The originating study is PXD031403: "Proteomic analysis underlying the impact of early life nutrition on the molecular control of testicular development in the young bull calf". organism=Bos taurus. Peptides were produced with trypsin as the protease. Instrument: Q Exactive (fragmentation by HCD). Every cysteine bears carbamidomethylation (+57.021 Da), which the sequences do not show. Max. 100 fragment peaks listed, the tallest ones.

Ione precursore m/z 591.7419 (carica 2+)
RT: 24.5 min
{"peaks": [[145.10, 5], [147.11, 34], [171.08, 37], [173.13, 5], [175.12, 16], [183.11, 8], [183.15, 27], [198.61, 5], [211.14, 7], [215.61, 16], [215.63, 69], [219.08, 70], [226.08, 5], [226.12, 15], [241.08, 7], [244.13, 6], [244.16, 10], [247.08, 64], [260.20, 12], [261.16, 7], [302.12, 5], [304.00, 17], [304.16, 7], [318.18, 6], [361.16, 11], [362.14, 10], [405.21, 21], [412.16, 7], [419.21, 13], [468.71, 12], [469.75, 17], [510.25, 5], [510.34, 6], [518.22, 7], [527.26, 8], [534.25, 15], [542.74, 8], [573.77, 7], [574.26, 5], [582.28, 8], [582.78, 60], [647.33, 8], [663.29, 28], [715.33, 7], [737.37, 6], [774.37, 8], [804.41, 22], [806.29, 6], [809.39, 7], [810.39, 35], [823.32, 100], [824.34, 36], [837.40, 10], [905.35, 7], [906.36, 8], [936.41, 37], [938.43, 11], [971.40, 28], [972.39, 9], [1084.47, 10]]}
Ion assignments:
147.11,y(1) +K
261.16,y(2) +N
318.18,y(3) +G
405.21,y(4) +S
534.25,y(5) +E
663.29,y(6) +E
823.32,y(7) +C
412.16,y(7)²⁺
936.41,y(8) +I
468.71,y(8)²⁺
247.08,b(2) +DM
244.13,y(2)-NH3
219.08,a(2)
Likeliest peptide: DMICEESGNK (0.99)
Chemical formula: C45H75N13O20S2
Intensity explained: 38%
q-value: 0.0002
Observed mass: 1181.469 Da